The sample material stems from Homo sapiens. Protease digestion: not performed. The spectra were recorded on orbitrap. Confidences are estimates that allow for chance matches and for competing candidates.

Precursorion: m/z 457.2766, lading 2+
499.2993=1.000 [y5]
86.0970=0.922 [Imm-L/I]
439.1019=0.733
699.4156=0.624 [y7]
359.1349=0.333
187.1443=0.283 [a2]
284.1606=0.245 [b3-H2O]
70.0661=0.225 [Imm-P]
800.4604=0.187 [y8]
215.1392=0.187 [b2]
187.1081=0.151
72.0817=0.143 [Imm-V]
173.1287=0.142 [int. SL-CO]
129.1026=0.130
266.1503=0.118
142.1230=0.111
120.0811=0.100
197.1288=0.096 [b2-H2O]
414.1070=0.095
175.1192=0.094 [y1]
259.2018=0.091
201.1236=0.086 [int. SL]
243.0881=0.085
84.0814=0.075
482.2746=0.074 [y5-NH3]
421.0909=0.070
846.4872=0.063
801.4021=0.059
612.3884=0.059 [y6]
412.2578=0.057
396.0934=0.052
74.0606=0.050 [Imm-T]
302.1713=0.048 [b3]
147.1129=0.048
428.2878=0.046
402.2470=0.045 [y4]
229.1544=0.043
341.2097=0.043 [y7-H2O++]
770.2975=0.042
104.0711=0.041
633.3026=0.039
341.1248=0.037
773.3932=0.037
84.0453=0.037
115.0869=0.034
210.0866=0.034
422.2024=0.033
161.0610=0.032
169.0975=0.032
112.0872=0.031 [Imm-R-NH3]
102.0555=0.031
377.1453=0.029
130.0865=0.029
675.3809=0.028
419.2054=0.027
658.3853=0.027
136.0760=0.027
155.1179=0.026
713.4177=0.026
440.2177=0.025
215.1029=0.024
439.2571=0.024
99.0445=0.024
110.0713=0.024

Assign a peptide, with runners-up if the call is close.
ITSLPGVAR - confident

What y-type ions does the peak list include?
y1, y4, y5, y6, y7 and y8.

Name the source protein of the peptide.
Delta-aminolevulinic acid dehydratase (ALAD, P13716), residues 47 to 55.

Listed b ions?
b2 and b3.